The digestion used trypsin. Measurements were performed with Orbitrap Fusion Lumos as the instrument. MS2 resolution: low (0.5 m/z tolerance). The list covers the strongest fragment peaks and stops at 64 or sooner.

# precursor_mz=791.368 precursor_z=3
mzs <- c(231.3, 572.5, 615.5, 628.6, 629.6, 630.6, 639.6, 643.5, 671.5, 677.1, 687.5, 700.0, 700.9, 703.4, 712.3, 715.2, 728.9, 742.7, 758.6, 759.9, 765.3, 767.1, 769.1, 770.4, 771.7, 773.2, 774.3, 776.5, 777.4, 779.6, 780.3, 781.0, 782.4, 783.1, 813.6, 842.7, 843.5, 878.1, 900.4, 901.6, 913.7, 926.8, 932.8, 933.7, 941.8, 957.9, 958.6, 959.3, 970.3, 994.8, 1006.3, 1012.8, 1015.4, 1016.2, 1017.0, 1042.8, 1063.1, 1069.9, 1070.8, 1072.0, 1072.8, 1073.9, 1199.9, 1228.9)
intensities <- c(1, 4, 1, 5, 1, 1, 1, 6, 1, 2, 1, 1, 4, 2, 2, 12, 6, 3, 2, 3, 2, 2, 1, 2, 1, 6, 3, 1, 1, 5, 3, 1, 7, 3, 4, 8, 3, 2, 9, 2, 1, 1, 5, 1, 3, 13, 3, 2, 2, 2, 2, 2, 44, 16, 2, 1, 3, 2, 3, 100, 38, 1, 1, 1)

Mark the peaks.
628.6: y11^2+, 842.7: y15^2+, 900.4: y16^2+ or b8-NH3, 957.9: y17^2+, 1015.4: y18^2+, 1072.0: y19^2+

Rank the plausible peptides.
TEIDDDLDAESVHPGQQVFEK
P(correct): 0.99

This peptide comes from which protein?
Phosphotransferase (SELMODRAFT_269299, D8SWF6), residues 283 to 303; it is shared, with other genes numbering 1.

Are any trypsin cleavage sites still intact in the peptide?
No site was missed.

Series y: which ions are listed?
y11, y15, y17, y18 and y19.

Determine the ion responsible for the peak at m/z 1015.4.
Assignment for m/z 1015.4: y18^2+, i.e. the last 18 residues (DDDLDAESVHPGQQVFEK), charge 2+.